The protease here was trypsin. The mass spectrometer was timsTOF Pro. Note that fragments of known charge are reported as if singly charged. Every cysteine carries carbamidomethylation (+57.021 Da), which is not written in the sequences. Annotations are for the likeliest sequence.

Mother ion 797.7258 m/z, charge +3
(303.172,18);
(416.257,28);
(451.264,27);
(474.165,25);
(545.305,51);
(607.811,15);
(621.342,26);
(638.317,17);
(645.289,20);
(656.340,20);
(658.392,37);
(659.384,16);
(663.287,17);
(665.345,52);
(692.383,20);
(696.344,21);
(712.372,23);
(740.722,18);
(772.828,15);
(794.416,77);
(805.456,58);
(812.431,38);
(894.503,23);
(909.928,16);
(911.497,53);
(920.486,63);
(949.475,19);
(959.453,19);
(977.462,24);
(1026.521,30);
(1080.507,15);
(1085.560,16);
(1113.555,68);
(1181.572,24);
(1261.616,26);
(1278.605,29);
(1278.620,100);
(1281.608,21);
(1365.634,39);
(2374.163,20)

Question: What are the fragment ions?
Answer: {"y2": 303.17, "y3": 416.26, "b4": 451.26, "internal PTCD": 474.17, "y4": 545.31, "b12 2+": 656.34, "y5": 658.39, "b7-H2O": 794.42, "y6": 805.46, "b7": 812.43, "b8": 911.50, "y7": 920.49, "b9": 1026.52, "y8": 1080.51, "a10": 1085.56, "b10": 1113.56, "y9": 1181.57, "y10": 1278.62, "y11": 1365.63}

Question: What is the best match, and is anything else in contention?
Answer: VHLTPYTVDSPTCDFLELQR
Posterior probability: 0.99

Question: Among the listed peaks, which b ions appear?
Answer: b4, b7, b8, b9, b10 and b12.

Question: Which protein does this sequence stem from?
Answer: Cell cycle and apoptosis regulator protein 2 (Ccar2, Q8VDP4), residues 226 to 245.